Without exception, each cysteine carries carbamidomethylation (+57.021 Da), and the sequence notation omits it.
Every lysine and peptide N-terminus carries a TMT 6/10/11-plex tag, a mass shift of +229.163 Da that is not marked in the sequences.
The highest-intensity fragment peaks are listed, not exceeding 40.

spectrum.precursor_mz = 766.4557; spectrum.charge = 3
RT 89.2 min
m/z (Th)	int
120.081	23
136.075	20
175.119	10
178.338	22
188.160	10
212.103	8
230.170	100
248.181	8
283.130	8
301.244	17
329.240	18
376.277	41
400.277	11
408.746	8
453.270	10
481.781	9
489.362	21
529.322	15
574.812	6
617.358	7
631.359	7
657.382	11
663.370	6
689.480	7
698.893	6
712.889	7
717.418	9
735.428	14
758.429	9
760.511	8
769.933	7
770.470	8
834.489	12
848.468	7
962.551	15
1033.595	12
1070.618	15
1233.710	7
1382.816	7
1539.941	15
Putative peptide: not identified
Neutral mass: 2296.345 Da

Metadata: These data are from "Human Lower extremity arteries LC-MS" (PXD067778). The sample is from Homo sapiens. Sample details: material: lower extremity artery. The protein sample was treated with trypsin for digestion. Instrument: TripleTOF 5600 (fragmentation by HCD).